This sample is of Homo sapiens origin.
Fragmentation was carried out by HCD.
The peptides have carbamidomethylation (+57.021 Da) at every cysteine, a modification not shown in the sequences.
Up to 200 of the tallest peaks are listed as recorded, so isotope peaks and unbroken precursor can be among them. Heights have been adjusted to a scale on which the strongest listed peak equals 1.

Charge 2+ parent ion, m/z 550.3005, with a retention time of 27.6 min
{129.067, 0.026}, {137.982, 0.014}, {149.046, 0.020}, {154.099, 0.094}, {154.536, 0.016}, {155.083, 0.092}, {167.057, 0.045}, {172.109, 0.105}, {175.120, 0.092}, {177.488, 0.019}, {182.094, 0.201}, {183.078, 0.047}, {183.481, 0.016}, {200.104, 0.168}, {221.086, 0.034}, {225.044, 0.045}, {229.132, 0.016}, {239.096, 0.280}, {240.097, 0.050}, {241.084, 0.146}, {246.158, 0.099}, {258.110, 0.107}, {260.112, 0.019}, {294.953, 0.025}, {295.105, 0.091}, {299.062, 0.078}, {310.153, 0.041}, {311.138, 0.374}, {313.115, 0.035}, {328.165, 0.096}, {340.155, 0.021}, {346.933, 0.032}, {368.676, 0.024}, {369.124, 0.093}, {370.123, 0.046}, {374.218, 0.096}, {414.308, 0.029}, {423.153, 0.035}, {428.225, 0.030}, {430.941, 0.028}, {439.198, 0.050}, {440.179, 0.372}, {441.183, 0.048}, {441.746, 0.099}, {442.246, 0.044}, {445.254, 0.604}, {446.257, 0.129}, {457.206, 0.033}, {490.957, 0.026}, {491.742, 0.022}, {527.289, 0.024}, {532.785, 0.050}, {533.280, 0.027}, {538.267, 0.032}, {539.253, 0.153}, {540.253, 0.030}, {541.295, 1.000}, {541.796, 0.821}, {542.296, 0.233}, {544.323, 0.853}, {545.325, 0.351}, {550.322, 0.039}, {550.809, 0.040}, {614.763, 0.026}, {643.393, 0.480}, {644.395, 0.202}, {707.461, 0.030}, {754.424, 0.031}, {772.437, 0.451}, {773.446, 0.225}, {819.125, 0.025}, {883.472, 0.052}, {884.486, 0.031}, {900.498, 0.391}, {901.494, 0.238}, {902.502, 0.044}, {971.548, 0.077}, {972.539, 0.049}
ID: QAQEVVAQAR
Reliability: secure, 99%
Runners-up: none close
Mods: none
Precursor error: +7.5 ppm
Intensity explained: 82%
Species: Homo sapiens
Precursor neutral mass: 1098.586 Da
Order not shown by the fragments: Q1-A2
Matched peaks: precursor-H2O²⁺ 541.295, y_5 544.323, precursor-H2O²⁺+i 541.796, y_4 445.254, y_6 643.393, y_7 772.437, y_8 900.498, b_3-NH3 311.138, b_4-NH3 440.179, y_5+i 545.325, y_8+i 901.494, precursor-H2O²⁺+2i 542.296, y_7+i 773.446, y_6+i 644.395, b_2-H2O 182.094, b_2 200.104, b_5-NH3 539.253, y_4+i 446.257, internal QE 258.110, a_2 172.109, y_8-H2O²⁺ 441.746, y_2 246.158, y_3 374.218, b_3 328.165, y_1 175.120, y_8-NH3 883.472, b_4-H2O 439.198, internal QE-H2O 240.097, b_4-NH3+i 441.183, b_2-NH3 183.078, y_8+2i 902.502, y_8-H2O²⁺+i 442.246, b_3-H2O 310.153, b_4 457.206, b_5-H2O 538.267, y_7-H2O 754.424, y_4-NH3 428.225, b_5-NH3+i 540.253, y_2-NH3 229.132